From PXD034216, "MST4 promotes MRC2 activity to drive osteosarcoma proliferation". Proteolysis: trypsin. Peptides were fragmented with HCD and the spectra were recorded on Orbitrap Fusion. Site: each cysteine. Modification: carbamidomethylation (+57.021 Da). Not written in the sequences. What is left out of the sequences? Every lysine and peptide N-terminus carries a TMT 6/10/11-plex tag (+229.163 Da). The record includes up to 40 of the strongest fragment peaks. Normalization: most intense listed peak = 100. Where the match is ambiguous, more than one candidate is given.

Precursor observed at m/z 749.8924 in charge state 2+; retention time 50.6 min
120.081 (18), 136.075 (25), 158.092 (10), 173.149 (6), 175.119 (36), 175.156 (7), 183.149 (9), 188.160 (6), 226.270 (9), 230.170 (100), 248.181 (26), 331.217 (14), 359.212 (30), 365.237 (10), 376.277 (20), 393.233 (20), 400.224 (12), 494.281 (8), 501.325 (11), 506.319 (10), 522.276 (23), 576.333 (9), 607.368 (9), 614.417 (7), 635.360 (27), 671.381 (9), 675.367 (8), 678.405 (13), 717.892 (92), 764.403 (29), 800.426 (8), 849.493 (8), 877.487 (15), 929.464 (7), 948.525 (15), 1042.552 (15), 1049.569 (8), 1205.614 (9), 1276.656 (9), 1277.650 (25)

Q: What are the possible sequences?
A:
#1 YLEEIATQM[+15.9949]R (prob. 0.99)

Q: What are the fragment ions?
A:
- immonium Y, 136.08
- y1-NH3, 158.09
- y1, 175.12
- tag ion, 230.17
- a1, 365.24
- b1, 393.23
- b2, 506.32
- a3, 607.37
- b3, 635.36
- y6-CH4SO, 671.38
- prec-CH4SO++, 717.89
- b4, 764.40
- y7-CH4SO, 800.43
- a5, 849.49
- b5, 877.49
- y8-CH4SO, 929.46
- b6, 948.53
- y9-CH4SO, 1042.55
- b7, 1049.57

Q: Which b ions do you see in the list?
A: b1, b2, b3, b4, b5, b6 and b7.

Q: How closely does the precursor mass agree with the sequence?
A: The m/z calculates to 749.8923, so the error is +0.2 ppm.

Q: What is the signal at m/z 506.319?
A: That peak, m/z 506.319, is b2: the first 2 residues (YL), charge 1+.

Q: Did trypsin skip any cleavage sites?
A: No missed cleavages.